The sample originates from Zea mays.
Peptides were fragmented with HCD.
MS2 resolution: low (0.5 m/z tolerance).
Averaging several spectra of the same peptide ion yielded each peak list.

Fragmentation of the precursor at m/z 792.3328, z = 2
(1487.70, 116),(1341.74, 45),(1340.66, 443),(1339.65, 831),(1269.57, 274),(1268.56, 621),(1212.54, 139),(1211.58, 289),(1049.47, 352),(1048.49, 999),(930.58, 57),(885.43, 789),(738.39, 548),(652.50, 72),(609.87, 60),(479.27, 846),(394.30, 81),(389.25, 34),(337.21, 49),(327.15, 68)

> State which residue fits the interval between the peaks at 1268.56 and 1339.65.
The peaks are 71.09 apart, matching alanine (A) with residue mass 71.04.

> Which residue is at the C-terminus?
Residue: arginine (R).

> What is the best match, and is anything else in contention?
  PFAGYYFSGDGC[Carbamidomethyl]SR [almost certain, 99%]

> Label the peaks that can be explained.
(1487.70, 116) none,(1341.74, 45) none,(1340.66, 443) y12 iso1,(1339.65, 831) y12,(1269.57, 274) y11 iso1,(1268.56, 621) y11,(1212.54, 139) y10 iso1,(1211.58, 289) y10,(1049.47, 352) y9 iso1,(1048.49, 999) y9,(930.58, 57) none,(885.43, 789) y8,(738.39, 548) y7,(652.50, 72) none,(609.87, 60) none,(479.27, 846) y4,(394.30, 81) none,(389.25, 34) none,(337.21, 49) none,(327.15, 68) none

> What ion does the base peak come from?
m/z 1048.49: y9, the last 9 residues (YFSGDGCSR), charge 1+.

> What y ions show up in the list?
y4, y7, y8, y9, y10, y11 and y12.

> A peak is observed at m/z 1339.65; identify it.
At m/z 1339.65 the ion is y12, which denotes the last 12 residues (AGYYFSGDGCSR), charge 1+.